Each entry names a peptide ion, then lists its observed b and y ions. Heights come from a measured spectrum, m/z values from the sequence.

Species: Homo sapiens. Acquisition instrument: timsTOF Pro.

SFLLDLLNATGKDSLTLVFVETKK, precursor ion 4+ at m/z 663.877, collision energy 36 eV
pic 461.276 intensité 41 b4
pic 505.298 intensité 31 y4
pic 576.303 intensité 29 b5
pic 604.366 intensité 64 y5
pic 637.361 intensité 41 b12^2
pic 694.875 intensité 28 b13^2
pic 751.435 intensité 28 y6
pic 833.475 intensité 100 y15^2
pic 845.457 intensité 29 b16^2
pic 850.503 intensité 38 y7
pic 868.993 intensité 81 y16^2
pic 901.999 intensité 5 b17^2
pic 926.015 intensité 52 y17^2
pic 963.587 intensité 43 y8
pic 1064.635 intensité 39 y9
pic 1177.719 intensité 41 y10

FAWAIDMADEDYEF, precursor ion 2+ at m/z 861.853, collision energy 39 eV
pic 295.129 intensité 46 y2
pic 405.192 intensité 49 b3
pic 476.229 intensité 100 b4
pic 589.313 intensité 81 b5
pic 704.340 intensité 53 b6
pic 817.289 intensité 46 y6
pic 835.381 intensité 20 b7
pic 906.418 intensité 36 b8
pic 1021.445 intensité 49 b9
pic 1247.477 intensité 32 y10
pic 1265.514 intensité 53 b11
pic 1428.578 intensité 6 b12
pic 1557.620 intensité 31 b13

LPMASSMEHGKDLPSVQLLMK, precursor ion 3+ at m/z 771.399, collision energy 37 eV
pic 642.789 intensité 86 b12^2
pic 699.331 intensité 70 b13^2
pic 904.937 intensité 67 b17^2
pic 915.533 intensité 36 y8
pic 950.487 intensité 100 y17^2
pic 961.479 intensité 57 b18^2
pic 986.006 intensité 26 y18^2
pic 1051.526 intensité 56 y19^2
pic 1100.052 intensité 91 y20^2
pic 1143.644 intensité 46 y10
pic 1169.544 intensité 41 b11